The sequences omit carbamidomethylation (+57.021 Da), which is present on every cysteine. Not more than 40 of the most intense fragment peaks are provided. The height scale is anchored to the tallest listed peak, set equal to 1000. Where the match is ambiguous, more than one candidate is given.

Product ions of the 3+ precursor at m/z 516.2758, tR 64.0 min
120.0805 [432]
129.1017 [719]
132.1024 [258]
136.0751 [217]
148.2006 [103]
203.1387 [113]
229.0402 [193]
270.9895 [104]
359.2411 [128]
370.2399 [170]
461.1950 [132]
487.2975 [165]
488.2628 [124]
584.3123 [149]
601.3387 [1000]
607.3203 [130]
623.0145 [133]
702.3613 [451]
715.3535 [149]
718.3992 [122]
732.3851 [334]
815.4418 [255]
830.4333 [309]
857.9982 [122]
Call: KIQMSNLMNQARL 99%
Modified residues: none
Elemental formula: C64H115N21O19S2
Calculated mass: 1545.8120 Da
Share of listed intensity explained: 51%
Cleavages seen: 7 of 12
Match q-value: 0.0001
Species: Homo sapiens
Measured neutral mass: 1545.806 Da
Order not fixed by the main ion series: K1-Q3, M4-N6, A11-R12
Interpreted peaks: 132.1024 y1; 359.2411 y3; 487.2975 y4; 601.3387 y5; 732.3851 y6; 370.2399 b3; 702.3613 b6; 815.4418 b7; 584.3123 y5-NH3; 715.3535 y6-NH3

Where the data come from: The sample is from Homo sapiens. The digestion used Lys-N. Data were collected with HCD fragmentation on Orbitrap Eclipse.